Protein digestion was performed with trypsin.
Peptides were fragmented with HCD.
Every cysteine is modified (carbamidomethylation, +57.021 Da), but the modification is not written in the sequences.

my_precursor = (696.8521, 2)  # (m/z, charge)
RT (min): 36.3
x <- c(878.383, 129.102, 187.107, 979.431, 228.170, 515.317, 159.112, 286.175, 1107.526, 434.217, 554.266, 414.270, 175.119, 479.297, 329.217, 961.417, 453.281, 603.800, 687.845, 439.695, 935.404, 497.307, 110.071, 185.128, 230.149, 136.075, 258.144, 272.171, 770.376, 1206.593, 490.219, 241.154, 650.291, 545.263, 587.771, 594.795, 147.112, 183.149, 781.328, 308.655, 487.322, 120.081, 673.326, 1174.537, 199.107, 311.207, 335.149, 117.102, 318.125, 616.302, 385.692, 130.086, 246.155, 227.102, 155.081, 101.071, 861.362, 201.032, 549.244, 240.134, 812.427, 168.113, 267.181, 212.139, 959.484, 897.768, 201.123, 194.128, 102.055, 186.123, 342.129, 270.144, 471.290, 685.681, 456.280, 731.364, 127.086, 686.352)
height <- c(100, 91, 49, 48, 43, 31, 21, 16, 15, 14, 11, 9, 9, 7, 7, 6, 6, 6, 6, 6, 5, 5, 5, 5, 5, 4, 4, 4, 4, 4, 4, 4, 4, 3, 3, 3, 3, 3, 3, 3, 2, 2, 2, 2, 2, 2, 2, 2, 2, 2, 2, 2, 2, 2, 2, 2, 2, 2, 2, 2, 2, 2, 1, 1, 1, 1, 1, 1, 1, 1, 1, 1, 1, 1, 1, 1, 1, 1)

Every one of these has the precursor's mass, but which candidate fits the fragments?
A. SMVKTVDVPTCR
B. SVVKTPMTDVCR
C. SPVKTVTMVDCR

B
b and y ions matched: 2 for A, 19 for B and 4 for C.

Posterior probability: 99%
Peak identities: 878.383 is y7; 187.107 is b2; 979.431 is y8; 228.170 is int(VK); 515.317 is b5; 159.112 is a2; 286.175 is b3; 1107.526 is y9; 434.217 is y3; 554.266 is y9(2+); 414.270 is b4; 175.119 is y1; 329.217 is int(VKT); 961.417 is y8-H2O; 603.800 is y10(2+); 687.845 is precursor-H2O(2+); 439.695 is y7(2+); 497.307 is b5-H2O; 230.149 is int(KT); 1206.593 is y10; 490.219 is y8(2+); 650.291 is y5; 545.263 is y9-H2O(2+); 594.795 is y10-H2O(2+); 781.328 is y6; 487.322 is a5; 199.107 is int(TP); 311.207 is int(VKT-H2O); 335.149 is y2; 318.125 is y2-NH3; 861.362 is y7-NH3; 549.244 is y4; 212.139 is int(KT-H2O); 959.484 is b9